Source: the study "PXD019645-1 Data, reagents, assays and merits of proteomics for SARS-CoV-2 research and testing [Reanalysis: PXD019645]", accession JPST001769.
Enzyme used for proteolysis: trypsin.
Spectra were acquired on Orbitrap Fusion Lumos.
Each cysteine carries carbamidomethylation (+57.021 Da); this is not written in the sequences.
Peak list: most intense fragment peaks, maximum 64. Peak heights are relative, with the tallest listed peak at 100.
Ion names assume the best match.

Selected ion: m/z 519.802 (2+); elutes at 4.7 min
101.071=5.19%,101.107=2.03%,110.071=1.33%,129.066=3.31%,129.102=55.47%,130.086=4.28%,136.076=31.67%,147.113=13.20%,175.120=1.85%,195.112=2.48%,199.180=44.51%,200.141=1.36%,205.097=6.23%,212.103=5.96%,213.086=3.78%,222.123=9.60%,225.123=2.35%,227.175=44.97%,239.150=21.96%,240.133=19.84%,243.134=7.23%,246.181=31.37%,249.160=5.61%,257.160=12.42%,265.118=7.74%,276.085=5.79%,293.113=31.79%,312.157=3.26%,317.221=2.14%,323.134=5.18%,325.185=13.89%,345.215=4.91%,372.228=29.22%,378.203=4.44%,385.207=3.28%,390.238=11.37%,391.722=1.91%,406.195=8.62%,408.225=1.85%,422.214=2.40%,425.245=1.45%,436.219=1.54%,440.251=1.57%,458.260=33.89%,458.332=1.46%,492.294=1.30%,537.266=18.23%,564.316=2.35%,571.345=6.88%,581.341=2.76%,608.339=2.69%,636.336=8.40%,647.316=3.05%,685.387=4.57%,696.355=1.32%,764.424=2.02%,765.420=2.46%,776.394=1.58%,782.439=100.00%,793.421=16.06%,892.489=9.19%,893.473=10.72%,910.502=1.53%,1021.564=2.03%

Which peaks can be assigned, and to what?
{"y1 +K": 147.113, "y2 +V": 246.181, "y4 +PD": 458.260, "y5 +L": 571.345, "y6 +N": 685.387, "y7 +P": 782.439, "y7++": 391.722, "y8 +Q": 910.502, "b2 +KQ": 257.160, "b5 +PNL": 581.341, "b7 +PD": 793.421, "b8 +V": 892.489, "y1-H2O": 129.102, "y1-NH3": 130.086, "y4-H2O": 440.251, "y7-H2O": 764.424, "y7-NH3": 765.420, "y8-NH3": 893.473, "b2-H2O": 239.150, "b2-NH3": 240.133, "b5-NH3": 564.316, "b7-NH3": 776.394, "a1": 101.107, "internal-PN": 212.103, "internal-PD": 213.086, "internal-PDV": 312.157, "internal-PNL": 325.185, "internal-PNLPD": 537.266, "internal-PNLPDV": 636.336, "imm. Q": 101.071}

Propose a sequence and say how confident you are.
KQPNLPDVK
Confidence in the match: confident

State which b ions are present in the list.
b2, b5, b7 and b8.